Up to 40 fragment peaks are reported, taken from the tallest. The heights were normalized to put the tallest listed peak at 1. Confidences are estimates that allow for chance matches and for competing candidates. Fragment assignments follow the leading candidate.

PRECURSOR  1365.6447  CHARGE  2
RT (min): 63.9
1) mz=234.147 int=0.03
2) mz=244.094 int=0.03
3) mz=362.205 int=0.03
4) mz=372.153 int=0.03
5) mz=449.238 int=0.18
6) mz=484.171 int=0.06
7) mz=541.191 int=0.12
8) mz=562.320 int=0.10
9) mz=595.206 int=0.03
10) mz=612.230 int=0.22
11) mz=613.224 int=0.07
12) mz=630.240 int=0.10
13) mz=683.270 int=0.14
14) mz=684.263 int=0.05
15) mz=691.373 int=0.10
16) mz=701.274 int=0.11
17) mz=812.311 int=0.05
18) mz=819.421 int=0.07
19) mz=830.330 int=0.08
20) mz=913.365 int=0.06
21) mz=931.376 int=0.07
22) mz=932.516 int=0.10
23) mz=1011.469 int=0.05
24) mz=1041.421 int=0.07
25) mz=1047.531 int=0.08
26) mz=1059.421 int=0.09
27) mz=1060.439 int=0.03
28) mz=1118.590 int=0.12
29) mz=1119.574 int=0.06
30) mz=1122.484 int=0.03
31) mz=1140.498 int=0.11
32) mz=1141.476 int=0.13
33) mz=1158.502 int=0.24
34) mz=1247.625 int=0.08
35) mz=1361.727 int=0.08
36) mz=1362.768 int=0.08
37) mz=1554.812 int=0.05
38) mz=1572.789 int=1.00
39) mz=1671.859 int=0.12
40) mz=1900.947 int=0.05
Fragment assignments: y2 234.147 | y3 362.205 | y4 449.238 | y5 562.320 | y6 691.373 | y7 819.421 | y8 932.516 | y9 1047.531 | y10 1118.590 | y11 1247.625 | y14 1572.789 | y15 1671.859 | y17 1900.947 | b6 630.240 | b7 701.274 | b8 830.330 | b9 931.376 | b10 1059.421 | b11 1158.502 | b4-H2O 484.171 | b5-H2O 541.191 | b6-H2O 612.230 | b6-NH3 613.224 | b7-H2O 683.270 | b7-NH3 684.263 | b8-H2O 812.311 | b9-H2O 913.365 | b10-H2O 1041.421 | b11-H2O 1140.498 | b11-NH3 1141.476 | DQ internal 244.094 | DQGA internal 372.153
Candidate: EEDQGAAETQVPDLEADLQELSQSK
Assignment confidence: 0.99
Close rivals: nothing close
Mods: none
Formula: C112H180N30O49
Calculated mass: 2729.2515 Da
Cleavages seen: 16 of 24
Organism: Homo sapiens
Observed mass: 2729.275 Da
Stretches of unproven order: E1-A6, P12-L14, S24-K25

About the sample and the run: This sample is of Homo sapiens origin. Peptides were produced with trypsin as the protease. Fragmentation mode: HCD.